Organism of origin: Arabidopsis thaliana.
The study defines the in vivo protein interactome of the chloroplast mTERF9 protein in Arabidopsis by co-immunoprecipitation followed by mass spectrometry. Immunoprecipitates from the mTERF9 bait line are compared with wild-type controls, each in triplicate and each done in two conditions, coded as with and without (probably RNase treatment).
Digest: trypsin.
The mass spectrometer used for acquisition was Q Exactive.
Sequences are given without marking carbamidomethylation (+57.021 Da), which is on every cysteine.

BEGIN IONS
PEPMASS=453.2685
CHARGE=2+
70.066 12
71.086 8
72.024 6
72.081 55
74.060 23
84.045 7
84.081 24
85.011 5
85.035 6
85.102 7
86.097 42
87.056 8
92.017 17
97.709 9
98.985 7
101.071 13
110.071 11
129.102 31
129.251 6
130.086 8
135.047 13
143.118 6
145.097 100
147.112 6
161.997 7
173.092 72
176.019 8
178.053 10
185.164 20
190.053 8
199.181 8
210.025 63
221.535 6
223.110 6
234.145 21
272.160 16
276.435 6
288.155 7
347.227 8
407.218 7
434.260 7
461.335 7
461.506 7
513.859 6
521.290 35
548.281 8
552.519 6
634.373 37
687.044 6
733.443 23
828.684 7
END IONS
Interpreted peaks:
72.08	imm. V
74.06	a1
84.08	imm. K-17
86.10	imm. L/I
129.10	y1-18
130.09	y1-17
145.10	a2
147.11	y1
173.09	b2
234.15	y2
272.16	b3
288.16	ISS internal
347.23	y3
434.26	y4
521.29	y5
634.37	y6
733.44	y7
Best match: TAVISSLSK, probability 0.99
Modified residues: none
Theoretical neutral mass: 904.5229 Da
Mass error: -0.6 ppm
Cleavages seen: 7 of 8
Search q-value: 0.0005
Stretches of unproven order: T1-A2